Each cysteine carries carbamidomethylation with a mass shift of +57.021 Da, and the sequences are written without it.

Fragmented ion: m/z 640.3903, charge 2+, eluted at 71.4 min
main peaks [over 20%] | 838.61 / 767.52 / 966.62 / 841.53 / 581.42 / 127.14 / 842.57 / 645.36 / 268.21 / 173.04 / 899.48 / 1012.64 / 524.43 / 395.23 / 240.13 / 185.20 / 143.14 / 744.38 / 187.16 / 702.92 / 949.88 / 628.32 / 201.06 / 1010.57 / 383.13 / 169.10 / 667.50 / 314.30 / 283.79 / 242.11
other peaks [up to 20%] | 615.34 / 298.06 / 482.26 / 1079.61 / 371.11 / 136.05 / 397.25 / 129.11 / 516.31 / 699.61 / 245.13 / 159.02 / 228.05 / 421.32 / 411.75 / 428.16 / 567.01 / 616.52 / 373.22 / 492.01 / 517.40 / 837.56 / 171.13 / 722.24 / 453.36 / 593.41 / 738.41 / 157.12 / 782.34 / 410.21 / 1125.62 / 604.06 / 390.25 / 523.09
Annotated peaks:
185.20 y1 +R(+10.01)
524.43 y4 +LIL
581.42 y5 +G
767.52 y6 +W
838.61 y7 +A
966.62 y8 +Q
1079.61 y9 +L
201.06 b2 +SL
314.30 b3 +L
738.41 b7-H2O
173.04 a2
159.02 imm(W)
Proposed peptide: SLLQAWGLILR(+10.01)
Match probability: 99%
PTMs: a heavy SILAC label on R11
Calculated mass: 1278.7688 Da
Bonds covered: 7 of 10
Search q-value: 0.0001
Source protein: Midasin (MDN1, Q9NU22)
Taxon: Homo sapiens

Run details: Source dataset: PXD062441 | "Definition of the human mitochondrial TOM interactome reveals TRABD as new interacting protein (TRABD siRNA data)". The sample analysed here came from Homo sapiens. The study maps the human mitochondrial TOM complex interactome and identifies TRABD as a new interactor. In this dataset, HEK293 cells were treated with TRABD siRNA or non-targeting siRNA, SILAC labelled, and lysates were mixed to measure the effect of TRABD knockdown on the cellular proteome, in four biological replicates with a label switch. Sample conditions: strain: HEK293 Flp-In T-REx; material: whole cell lysate; medium: SILAC DMEM high glucose with 10% dialyzed FBS; time: 72 h after siRNA transfection; silac mix: TRABD siRNA versus non-targeting siRNA. The protein sample was treated with trypsin for digestion. Instrument: Orbitrap Ascend (fragmentation by HCD). MS2 resolution: low (0.5 m/z tolerance).